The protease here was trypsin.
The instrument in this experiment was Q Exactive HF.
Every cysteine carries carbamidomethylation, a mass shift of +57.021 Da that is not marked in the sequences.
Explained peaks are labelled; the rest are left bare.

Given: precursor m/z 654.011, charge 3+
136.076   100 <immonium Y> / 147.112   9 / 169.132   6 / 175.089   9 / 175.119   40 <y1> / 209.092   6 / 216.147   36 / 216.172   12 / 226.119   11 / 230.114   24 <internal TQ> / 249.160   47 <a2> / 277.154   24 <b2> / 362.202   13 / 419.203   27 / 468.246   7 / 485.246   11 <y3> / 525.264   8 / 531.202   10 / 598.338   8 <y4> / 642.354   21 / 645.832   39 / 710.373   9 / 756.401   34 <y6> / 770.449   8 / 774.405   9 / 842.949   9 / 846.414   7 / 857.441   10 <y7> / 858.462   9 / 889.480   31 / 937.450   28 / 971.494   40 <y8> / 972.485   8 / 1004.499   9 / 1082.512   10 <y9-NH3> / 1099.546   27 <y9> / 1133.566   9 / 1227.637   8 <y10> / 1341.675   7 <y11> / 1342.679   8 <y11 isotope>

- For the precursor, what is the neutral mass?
  Evaluating 3 × (m/z − 1.00728) gives 1959.011 Da.

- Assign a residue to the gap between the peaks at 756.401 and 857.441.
  Difference 101.040, in line with threonine (T) (residue mass 101.048).

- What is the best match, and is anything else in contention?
  IYTQLNKQNTTGLFYR (confidence 0.90)

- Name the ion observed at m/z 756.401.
  mz=756.401; ion=y6; description=the last 6 residues (TGLFYR), charge 1+

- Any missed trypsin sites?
  n = 1; after K7.

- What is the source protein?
  Phosphoribosylamine--glycine ligase (purD, A0AAX1K244), residues 396 to 411.